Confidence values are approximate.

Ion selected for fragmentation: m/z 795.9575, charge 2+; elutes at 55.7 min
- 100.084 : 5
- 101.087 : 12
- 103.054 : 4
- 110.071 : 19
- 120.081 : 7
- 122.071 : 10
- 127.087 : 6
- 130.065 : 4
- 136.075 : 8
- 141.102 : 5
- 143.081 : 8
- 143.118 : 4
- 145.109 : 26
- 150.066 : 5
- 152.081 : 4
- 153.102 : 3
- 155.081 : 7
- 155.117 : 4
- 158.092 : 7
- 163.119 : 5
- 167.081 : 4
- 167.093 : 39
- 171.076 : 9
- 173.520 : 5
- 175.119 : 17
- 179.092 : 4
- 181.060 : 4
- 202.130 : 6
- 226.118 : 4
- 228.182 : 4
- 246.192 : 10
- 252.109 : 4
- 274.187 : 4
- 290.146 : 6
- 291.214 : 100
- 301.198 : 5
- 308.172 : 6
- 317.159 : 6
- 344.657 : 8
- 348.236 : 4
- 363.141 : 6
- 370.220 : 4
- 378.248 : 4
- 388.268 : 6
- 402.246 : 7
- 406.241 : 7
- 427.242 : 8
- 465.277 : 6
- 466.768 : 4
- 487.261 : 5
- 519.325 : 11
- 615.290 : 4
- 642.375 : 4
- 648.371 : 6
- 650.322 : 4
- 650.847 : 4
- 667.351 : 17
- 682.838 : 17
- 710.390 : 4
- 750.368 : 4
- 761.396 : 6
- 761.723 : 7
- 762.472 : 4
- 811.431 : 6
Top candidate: [iTRAQ4plex]-YISK[iTRAQ4plex]YELDK[iTRAQ4plex]
P(correct): 0.99
Modifications: an iTRAQ 4-plex tag on the N-terminus, an iTRAQ 4-plex tag on K4 and an iTRAQ 4-plex tag on K9
Calculated monoisotopic mass: 1589.9030 Da
Explained intensity: 33%
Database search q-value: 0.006
Labelled peaks:
- 100.084 : 5 [unassigned]
- 101.087 : 12 [unassigned]
- 103.054 : 4 [unassigned]
- 110.071 : 19 [unassigned]
- 120.081 : 7 [unassigned]
- 122.071 : 10 [unassigned]
- 127.087 : 6 [unassigned]
- 130.065 : 4 [unassigned]
- 136.075 : 8 [imm(Y)]
- 141.102 : 5 [unassigned]
- 143.081 : 8 [unassigned]
- 143.118 : 4 [unassigned]
- 145.109 : 26 [cleaved tag]
- 150.066 : 5 [unassigned]
- 152.081 : 4 [unassigned]
- 153.102 : 3 [unassigned]
- 155.081 : 7 [unassigned]
- 155.117 : 4 [unassigned]
- 158.092 : 7 [unassigned]
- 163.119 : 5 [unassigned]
- 167.081 : 4 [unassigned]
- 167.093 : 39 [unassigned]
- 171.076 : 9 [unassigned]
- 173.520 : 5 [unassigned]
- 175.119 : 17 [unassigned]
- 179.092 : 4 [unassigned]
- 181.060 : 4 [unassigned]
- 202.130 : 6 [unassigned]
- 226.118 : 4 [unassigned]
- 228.182 : 4 [unassigned]
- 246.192 : 10 [unassigned]
- 252.109 : 4 [unassigned]
- 274.187 : 4 [y1-NH3]
- 290.146 : 6 [unassigned]
- 291.214 : 100 [y1]
- 301.198 : 5 [unassigned]
- 308.172 : 6 [b1]
- 317.159 : 6 [unassigned]
- 344.657 : 8 [unassigned]
- 348.236 : 4 [unassigned]
- 363.141 : 6 [unassigned]
- 370.220 : 4 [unassigned]
- 378.248 : 4 [unassigned]
- 388.268 : 6 [unassigned]
- 402.246 : 7 [unassigned]
- 406.241 : 7 [y2]
- 427.242 : 8 [unassigned]
- 465.277 : 6 [unassigned]
- 466.768 : 4 [unassigned]
- 487.261 : 5 [unassigned]
- 519.325 : 11 [y3]
- 615.290 : 4 [unassigned]
- 642.375 : 4 [y8++]
- 648.371 : 6 [y4]
- 650.322 : 4 [unassigned]
- 650.847 : 4 [unassigned]
- 667.351 : 17 [unassigned]
- 682.838 : 17 [unassigned]
- 710.390 : 4 [unassigned]
- 750.368 : 4 [unassigned]
- 761.396 : 6 [unassigned]
- 761.723 : 7 [unassigned]
- 762.472 : 4 [b4-H2O]
- 811.431 : 6 [y5]

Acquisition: The sample comes from Homo sapiens. Sample conditions: material: brain vessel tissue; groups in itraq mix: control and three intracranial aneurysm subgroups (pooled). Protein cleavage by trypsin. MS/MS on LTQ Orbitrap, fragmentation by HCD.